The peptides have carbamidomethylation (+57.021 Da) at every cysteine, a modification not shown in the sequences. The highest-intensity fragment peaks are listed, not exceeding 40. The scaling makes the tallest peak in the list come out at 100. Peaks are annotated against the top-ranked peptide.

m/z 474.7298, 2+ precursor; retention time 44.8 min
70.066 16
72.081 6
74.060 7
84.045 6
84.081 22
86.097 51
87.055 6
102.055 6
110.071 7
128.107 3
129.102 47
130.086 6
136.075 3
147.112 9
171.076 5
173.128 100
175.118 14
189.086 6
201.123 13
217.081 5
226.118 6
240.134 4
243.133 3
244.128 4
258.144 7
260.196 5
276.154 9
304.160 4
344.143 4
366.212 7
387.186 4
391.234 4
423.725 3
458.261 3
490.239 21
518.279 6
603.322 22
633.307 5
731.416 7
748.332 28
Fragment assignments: 147.112 is y1, 276.154 is y2, 518.279 is y4, 633.307 is y5, 748.332 is y6, 201.123 is b2, 129.102 is y1-H2O, 130.086 is y1-NH3, 258.144 is y2-H2O, 387.186 is y3-H2O, 173.128 is a2, 243.133 is int. LE, 344.143 is int. IDD, 84.045 is immonium E-H2O, 84.081 is immonium K-NH3, 86.097 is immonium L/I, 102.055 is immonium E
Peptide candidates:
1. SIDDLEEK (probable, 90%)
Modified residues: none
Molecular formula: C39H65N9O18
Monoisotopic mass: 947.4448 Da
Error: +0.3 ppm
Cleavages seen: 5 of 7
Order taken from the database: S1-I2, L5-E6
Looks chimeric with: TDKLWER [z=2] - 175.118 is y1, 217.081 is b2, 304.160 is y2, 458.261 is b4, 490.239 is y3, 603.322 is y4, 731.416 is y5

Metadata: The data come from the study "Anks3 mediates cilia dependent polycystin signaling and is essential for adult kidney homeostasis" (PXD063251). Derived from Mus musculus. Conditions of this sample: strain: Pkd1 flox/flox; Pax8rtTA; TetOCre; material: primary kidney cell culture; extract: anti-Anks3 immunoprecipitate, 75 kDa gel band. Protease: trypsin. Instrument of acquisition: Q Exactive Plus.